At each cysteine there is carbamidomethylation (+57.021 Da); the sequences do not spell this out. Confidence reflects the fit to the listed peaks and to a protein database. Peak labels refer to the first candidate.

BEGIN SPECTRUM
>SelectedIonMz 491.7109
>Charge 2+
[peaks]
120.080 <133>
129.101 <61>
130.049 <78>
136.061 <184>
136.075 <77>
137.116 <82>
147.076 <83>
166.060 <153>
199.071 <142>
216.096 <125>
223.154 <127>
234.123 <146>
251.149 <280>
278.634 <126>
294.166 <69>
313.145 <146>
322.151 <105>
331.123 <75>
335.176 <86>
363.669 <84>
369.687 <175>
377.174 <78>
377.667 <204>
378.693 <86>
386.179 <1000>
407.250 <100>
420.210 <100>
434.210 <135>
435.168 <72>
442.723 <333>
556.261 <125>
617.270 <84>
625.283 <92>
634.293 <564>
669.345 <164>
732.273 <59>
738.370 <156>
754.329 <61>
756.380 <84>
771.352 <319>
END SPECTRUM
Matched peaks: [(147.076, "y1 +Q"), (732.273, "y5"), (435.168, "y6++ +H"), (251.149, "b2 +LH"), (407.250, "b3 +R"), (669.345, "b5 +FD"), (335.176, "b5++"), (130.049, "y1-NH3"), (216.096, "y2-H3PO4"), (331.123, "y3-H3PO4"), (634.293, "y5-H3PO4"), (771.352, "y6-H3PO4"), (386.179, "y6-H3PO4++"), (738.370, "b6-H3PO4"), (369.687, "b6-H3PO4++"), (223.154, "a2"), (442.723, "parent-H3PO4++"), (294.166, "internal HR"), (556.261, "internal HRFD"), (120.080, "immonium F")]
Candidate peptides: {"LHRFDS[Phospho]Q": 0.99}
Modifications: phosphorylation on S6
Elemental formula: C39H60N13O15P
Monoisotopic mass: 981.4069 Da
Precursor error: +0.3 ppm
Share of listed intensity explained: 65%
Protein match: Rhomboid-related protein 4 (RHBDD1, Q8TEB9)
Protein positions: 309-315
Neutral mass: 981.407 Da

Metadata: The sample under study is from Homo sapiens. Instrument: Orbitrap Fusion.